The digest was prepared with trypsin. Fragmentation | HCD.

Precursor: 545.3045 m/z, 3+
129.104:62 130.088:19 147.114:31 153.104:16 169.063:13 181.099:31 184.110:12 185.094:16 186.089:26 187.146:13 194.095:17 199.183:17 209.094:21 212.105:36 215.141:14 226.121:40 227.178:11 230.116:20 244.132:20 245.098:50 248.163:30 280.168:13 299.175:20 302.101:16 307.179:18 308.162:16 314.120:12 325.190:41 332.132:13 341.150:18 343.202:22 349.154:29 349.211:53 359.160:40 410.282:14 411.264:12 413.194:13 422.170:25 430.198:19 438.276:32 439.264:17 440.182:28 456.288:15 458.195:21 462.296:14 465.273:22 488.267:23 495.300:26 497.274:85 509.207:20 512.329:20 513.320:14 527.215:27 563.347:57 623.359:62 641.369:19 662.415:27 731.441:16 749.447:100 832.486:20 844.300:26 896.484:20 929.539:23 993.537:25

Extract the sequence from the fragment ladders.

Charge 3+ and m/z 545.3045 put the neutral mass of the precursor at 1632.892 Da.

Starting from water plus a proton (19.018), the y series reads from the C-terminus:
y1 147.114: +128.096 = K
y2 248.163: +101.049 = T
y3 349.211: +101.048 = T
y4 462.296: +113.085 = L/I
y5 563.347: +101.051 = T
y6 662.415: +99.068 = V
y7 749.447: +87.032 = S
y8 896.484: +147.037 = M(+15.99)
y9 993.537: +97.053 = P
Gap between the last y ion and the whole peptide (MH+): 640.36 = a stretch that the mass alone does not identify

The b ions, taken from the N-terminus, build up from a proton (1.007):
b2 230.116: +229.109 = possibly Q + T (order not shown)
b3 343.202: +113.086 = L/I
b4 456.288: +113.086 = L/I
b6 641.369: +185.081 = possibly A + N, or G + Q (order not shown)

Reading, N- to C-terminus: [229.109 Da]LL[185.081 Da]PM(+15.99)SVTLTTK (unresolved stretches are given as masses). Each L may be isoleucine.

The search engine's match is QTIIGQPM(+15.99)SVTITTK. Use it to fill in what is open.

QT accounts for the 229.109 gap (calc. 229.106).
GQ accounts for the 185.081 gap (calc. 185.080).
The peptide's calculated mass is 1632.876 Da.

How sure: 0.99
Peak labels: 129.104 (y1-H2O), 130.088 (y1-NH3), 147.114 (y1), 186.089 (internal-GQ), 187.146 (internal-TI-CO), 199.183 (internal-II-CO), 212.105 (b2-H2O), 215.141 (internal-TI), 226.121 (internal-QP), 227.178 (internal-II), 230.116 (b2), 245.098 (internal-PM(+15.99)), 248.163 (y2), 299.175 (internal-IGQ), 314.120 (internal-PM(+15.99)S-H2O), 325.190 (b3-H2O), 332.132 (internal-PM(+15.99)S), 343.202 (b3), 349.211 (y3), 438.276 (b4-H2O), 439.264 (b4-NH3), 456.288 (b4), 462.296 (y4), 465.273 (y9-CH4SO++), 488.267 (y9-H2O++), 495.300 (b5-H2O), 497.274 (y9++), 563.347 (y5), 623.359 (b6-H2O), 641.369 (b6), 662.415 (y6), 731.441 (y7-H2O), 749.447 (y7), 832.486 (y8-CH4SO), 896.484 (y8), 929.539 (y9-CH4SO), 993.537 (y9)